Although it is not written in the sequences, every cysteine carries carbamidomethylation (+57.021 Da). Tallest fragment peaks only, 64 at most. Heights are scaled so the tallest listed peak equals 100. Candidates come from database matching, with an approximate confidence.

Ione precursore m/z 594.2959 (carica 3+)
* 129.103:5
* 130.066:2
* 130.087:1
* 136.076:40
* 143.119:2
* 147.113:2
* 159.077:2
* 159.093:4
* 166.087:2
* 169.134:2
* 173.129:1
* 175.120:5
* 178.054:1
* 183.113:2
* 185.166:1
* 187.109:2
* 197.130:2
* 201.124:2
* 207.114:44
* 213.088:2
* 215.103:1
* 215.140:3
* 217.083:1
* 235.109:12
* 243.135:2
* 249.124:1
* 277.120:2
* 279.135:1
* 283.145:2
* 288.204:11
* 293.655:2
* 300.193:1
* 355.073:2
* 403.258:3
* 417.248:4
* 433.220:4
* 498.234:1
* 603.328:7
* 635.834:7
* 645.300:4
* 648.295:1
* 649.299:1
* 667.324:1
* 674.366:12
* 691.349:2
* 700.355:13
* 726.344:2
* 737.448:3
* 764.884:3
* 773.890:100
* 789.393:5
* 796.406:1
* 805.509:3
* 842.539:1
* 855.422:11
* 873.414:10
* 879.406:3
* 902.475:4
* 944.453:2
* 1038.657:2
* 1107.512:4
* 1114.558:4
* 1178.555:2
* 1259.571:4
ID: AYFERPDIDAWELR
Confidence: high, 99%
Other contenders: none found
Elemental formula: C82H117N21O24
Error: +4.4 ppm
Matched intensity: 80%
Bonds covered: 12 of 13
Measured neutral mass: 1779.866 Da
Residues whose order the peaks leave open: P6-D7
Labelled peaks:
* 129.103:5 none
* 130.066:2 none
* 130.087:1 none
* 136.076:40 Y immonium
* 143.119:2 none
* 147.113:2 none
* 159.077:2 none
* 159.093:4 W immonium
* 166.087:2 none
* 169.134:2 none
* 173.129:1 none
* 175.120:5 y1
* 178.054:1 none
* 183.113:2 none
* 185.166:1 none
* 187.109:2 none
* 197.130:2 none
* 201.124:2 none
* 207.114:44 a2
* 213.088:2 int. PD
* 215.103:1 none
* 215.140:3 int. EL-CO
* 217.083:1 none
* 235.109:12 b2
* 243.135:2 int. EL
* 249.124:1 int. FE-CO
* 277.120:2 int. FE
* 279.135:1 none
* 283.145:2 none
* 288.204:11 y2
* 293.655:2 y4-NH3^2+
* 300.193:1 none
* 355.073:2 none
* 403.258:3 none
* 417.248:4 y3
* 433.220:4 int. FER
* 498.234:1 int. ERPD
* 603.328:7 y4
* 635.834:7 y10^2+
* 645.300:4 none
* 648.295:1 none
* 649.299:1 none
* 667.324:1 b5
* 674.366:12 y5
* 691.349:2 y11-H2O^2+
* 700.355:13 y11^2+
* 726.344:2 none
* 737.448:3 none
* 764.884:3 y12-H2O^2+
* 773.890:100 y12^2+
* 789.393:5 y6
* 796.406:1 none
* 805.509:3 none
* 842.539:1 none
* 855.422:11 y13^2+
* 873.414:10 none
* 879.406:3 b7
* 902.475:4 y7
* 944.453:2 none
* 1038.657:2 none
* 1107.512:4 b9
* 1114.558:4 y9
* 1178.555:2 b10
* 1259.571:4 none

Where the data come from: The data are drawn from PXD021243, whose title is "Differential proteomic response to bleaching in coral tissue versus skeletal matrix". enzyme=trypsin. MS instrument: Q Exactive | fragmentation: HCD.